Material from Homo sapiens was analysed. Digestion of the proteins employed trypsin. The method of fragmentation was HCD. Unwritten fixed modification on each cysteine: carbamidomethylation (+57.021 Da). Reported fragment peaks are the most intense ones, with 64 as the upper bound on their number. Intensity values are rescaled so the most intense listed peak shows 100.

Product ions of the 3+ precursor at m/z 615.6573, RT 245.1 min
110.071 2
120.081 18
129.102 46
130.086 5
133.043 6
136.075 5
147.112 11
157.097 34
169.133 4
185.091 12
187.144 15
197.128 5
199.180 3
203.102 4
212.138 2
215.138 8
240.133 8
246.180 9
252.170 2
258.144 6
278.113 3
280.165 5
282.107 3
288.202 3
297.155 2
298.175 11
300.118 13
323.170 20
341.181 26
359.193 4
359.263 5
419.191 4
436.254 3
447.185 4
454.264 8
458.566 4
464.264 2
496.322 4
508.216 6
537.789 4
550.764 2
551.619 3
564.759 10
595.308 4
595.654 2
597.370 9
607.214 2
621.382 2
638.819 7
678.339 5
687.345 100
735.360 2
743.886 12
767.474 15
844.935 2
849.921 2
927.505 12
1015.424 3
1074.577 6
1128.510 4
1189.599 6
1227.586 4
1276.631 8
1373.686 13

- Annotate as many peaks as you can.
  147.112 y1 | 246.180 y2 | 359.263 y3 | 496.322 y4 | 597.370 y5 | 767.474 y7 | 927.505 y8 | 1074.577 y9 | 537.789 y9^2 | 1189.599 y10 | 595.308 y10^2 | 1276.631 y11 | 638.819 y11^2 | 1373.686 y12 | 687.345 y12^2 | 743.886 y13^2 | 844.935 y15^2 | 157.097 b1 | 258.144 b2 | 359.193 b3 | 849.921 b15^2 | 130.086 y1-NH3 | 678.339 y12-H2O^2 | 240.133 b2-H2O | 341.181 b3-H2O | 454.264 b4-H2O | 129.102 a1 | 185.091 int PS | 187.144 int TL-CO | 197.128 int TL-H2O | 203.102 int TT | 215.138 int TL | 280.165 int LPS-H2O | 282.107 int PSD-H2O | 298.175 int LPS | 300.118 int PSD | 447.185 int PSDF | 607.214 int PSDFC | 110.071 imm H | 120.081 imm F | 133.043 imm C(cam)

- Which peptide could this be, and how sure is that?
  {"[Carbamyl]-LTTLPSDFCGLTHLVK": 0.99}

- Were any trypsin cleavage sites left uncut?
  No.